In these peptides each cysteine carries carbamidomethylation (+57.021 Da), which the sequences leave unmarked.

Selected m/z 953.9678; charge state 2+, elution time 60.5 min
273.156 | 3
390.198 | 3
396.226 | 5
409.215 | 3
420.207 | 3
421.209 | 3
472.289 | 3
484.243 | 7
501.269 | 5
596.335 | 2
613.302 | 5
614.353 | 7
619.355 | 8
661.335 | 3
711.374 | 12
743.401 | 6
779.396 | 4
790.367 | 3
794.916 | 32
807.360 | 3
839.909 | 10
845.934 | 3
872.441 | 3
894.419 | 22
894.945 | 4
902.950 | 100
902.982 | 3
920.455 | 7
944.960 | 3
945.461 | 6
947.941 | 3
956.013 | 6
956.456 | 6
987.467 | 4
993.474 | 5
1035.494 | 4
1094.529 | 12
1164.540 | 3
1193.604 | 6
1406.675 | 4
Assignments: y14++ = 839.909, y5 = 619.355, b6 = 614.353, b5-NH3 = 484.243, y7 = 920.455, p-NH3++ = 945.461, b7 = 743.401, b5 = 501.269, y8 = 1035.494, b9 = 987.467, y11 = 1406.675, b8 = 872.441, internal SGK = 273.156, p-H2O++ = 944.960, y9 = 1164.540, y4 = 472.289, b6-H2O = 596.335
Possible peptides:
  VESGKLEEDWDFT(fo)VPK | tentative
Precursor neutral mass: 1905.921 Da

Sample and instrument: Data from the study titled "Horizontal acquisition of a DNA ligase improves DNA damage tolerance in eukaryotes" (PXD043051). The sample was sourced from Adineta vaga. The protease here was trypsin. Acquisition was done on timsTOF Pro.